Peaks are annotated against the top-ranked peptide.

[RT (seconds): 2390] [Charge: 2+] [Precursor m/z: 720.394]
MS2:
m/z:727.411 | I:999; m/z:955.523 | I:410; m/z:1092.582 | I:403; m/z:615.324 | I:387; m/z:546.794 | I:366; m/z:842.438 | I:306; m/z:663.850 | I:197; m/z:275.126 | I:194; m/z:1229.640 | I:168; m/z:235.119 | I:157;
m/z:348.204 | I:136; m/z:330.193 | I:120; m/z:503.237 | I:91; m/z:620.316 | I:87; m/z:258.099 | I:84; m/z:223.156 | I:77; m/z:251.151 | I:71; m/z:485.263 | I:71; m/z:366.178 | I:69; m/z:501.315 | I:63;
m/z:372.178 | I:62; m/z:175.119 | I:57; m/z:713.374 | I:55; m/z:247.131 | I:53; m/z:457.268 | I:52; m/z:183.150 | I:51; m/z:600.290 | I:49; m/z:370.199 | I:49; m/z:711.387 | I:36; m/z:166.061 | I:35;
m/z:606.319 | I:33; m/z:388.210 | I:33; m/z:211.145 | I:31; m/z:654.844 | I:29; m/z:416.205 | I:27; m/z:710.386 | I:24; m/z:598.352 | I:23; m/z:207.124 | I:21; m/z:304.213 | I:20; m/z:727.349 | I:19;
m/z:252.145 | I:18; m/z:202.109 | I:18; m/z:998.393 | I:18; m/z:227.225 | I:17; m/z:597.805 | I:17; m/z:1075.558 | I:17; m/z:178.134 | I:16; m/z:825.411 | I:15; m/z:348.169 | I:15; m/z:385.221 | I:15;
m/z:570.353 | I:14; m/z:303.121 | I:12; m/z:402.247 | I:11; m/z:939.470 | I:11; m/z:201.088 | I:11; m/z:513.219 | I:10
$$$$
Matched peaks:
- y_1, 175.12
- a_2, 183.15
- int(PH-CO), 207.12
- b_2, 211.15
- int(HI-CO), 223.16
- int(PH), 235.12
- int(HH-CO), 247.13
- int(HI), 251.15
- int(HH), 275.13
- b_3-H2O, 330.19
- b_3, 348.20
- int(HID), 366.18
- int(PHH), 372.18
- y_3-NH3, 385.22
- int(HHI), 388.21
- y_3, 402.25
- a_4, 457.27
- b_4, 485.26
- y_4, 501.32
- int(HHID), 503.24
- y_9²⁺, 546.79
- a_5, 570.35
- b_5, 598.35
- int(PHHID), 600.29
- y_10-H2O²⁺, 606.32
- y_10²⁺, 615.32
- y_11-H2O²⁺, 654.84
- y_11²⁺, 663.85
- y_6-NH3, 710.39
- prec-H2O²⁺, 711.39
- b_6, 713.37
- y_6, 727.41
- y_7-NH3, 825.41
- y_7, 842.44
- b_8, 939.47
- y_8, 955.52
- y_9-NH3, 1075.56
- y_9, 1092.58
- y_10, 1229.64
Leading candidate: IPHHIDPEVNLR
Reliability: high, 99%
Other contenders: n/a
Mods: none
Chemical formula: C64H102N20O18
Monoisotopic mass: 1438.7681 Da
Bond coverage: 9 of 11
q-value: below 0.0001
Protein: Wilms tumor protein homolog (42sp43, A0A8M1NDU3)
Position in protein: 341-352
Species: Danio rerio
Precursor neutral mass: 1438.773 Da
Order taken from the database: P7-E8, N10-L11

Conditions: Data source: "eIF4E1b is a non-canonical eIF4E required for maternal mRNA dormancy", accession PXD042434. Sample from Danio rerio. Digested with trypsin. Tandem mass spectra were obtained by HCD.